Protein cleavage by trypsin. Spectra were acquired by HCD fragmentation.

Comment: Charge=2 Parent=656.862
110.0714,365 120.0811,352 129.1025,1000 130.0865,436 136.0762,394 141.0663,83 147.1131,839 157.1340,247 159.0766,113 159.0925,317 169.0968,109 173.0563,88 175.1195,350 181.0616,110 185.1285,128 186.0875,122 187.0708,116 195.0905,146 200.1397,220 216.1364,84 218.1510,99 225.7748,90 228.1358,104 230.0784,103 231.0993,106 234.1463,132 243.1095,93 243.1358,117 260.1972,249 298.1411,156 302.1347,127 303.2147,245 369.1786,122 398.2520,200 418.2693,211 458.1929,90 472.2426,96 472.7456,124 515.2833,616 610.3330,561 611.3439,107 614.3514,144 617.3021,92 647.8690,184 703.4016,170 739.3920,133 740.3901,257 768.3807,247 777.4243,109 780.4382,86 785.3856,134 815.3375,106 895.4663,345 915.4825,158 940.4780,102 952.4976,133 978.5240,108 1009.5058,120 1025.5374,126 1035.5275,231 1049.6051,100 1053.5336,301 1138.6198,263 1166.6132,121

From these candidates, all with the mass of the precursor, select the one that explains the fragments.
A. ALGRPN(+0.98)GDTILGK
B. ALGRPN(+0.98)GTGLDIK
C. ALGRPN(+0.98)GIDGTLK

C, i.e. ALGRPN(+0.98)GIDGTLK. Match counts for b and y ions: 7 for A, 9 for B and 12 for C.

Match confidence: almost certain, 99%
Fragment annotation:
- 147.1131: y1
- 260.1972: y2
- 418.2693: y4
- 703.4016: y7
- 915.4825: y9
- 185.1285: b2
- 398.2520: b4
- 610.3330: b6
- 780.4382: b8
- 895.4663: b9
- 1053.5336: b11
- 1166.6132: b12
- 129.1025: y1-H2O
- 130.0865: y1-NH3
- 515.2833: y5-H2O
- 1035.5275: b11-H2O
- 157.1340: a2
- 1025.5374: a11
- 1138.6198: a12